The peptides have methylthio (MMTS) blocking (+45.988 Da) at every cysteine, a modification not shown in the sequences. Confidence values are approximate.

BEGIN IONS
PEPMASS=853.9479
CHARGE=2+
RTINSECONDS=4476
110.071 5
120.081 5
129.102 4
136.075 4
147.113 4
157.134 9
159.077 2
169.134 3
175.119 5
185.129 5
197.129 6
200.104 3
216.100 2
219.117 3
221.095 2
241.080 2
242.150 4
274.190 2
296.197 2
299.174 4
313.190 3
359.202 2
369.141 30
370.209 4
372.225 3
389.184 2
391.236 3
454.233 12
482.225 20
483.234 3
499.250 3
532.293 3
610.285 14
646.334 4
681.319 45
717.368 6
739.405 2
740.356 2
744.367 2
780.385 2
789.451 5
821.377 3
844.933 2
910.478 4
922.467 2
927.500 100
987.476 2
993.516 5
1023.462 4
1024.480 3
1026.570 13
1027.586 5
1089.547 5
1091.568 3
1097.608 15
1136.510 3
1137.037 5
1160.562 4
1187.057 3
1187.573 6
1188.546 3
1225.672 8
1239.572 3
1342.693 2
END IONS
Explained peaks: 157.134 (internal IA-CO); 169.134 (internal VP-CO); 175.119 (y1); 185.129 (internal IA); 197.129 (internal VP); 200.104 (internal QA); 216.100 (internal SQ); 241.080 (b2); 242.150 (internal QI); 299.174 (internal QAV); 313.190 (internal IQA); 369.141 (b3); 370.209 (internal QIQ); 454.233 (a4); 482.225 (b4); 499.250 (internal EQIQ); 532.293 (y5); 610.285 (b5); 646.334 (y6); 681.319 (b6); 717.368 (y7); 780.385 (b7); 844.933 (p-H2O^2); 910.478 (y9-NH3); 927.500 (y9); 1026.570 (y10); 1097.608 (y11); 1225.672 (y12)
Leading candidate: [Gln->pyro-Glu]-QEQIQAVPIANSQAAR - high, 99%
Modifications: cyclisation to pyroglutamate on the N-terminus; Formula: C72H119N23O25; Calculated monoisotopic mass: 1705.8747 Da; Precursor mass error: +3.8 ppm; Intensity explained: 74%; Bond coverage: 10 of 15; Neutral mass: 1705.881 Da

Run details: Sampled organism(s): Rattus norvegicus. The digestion used trypsin. Acquisition: HCD on Orbitrap Exploris 480.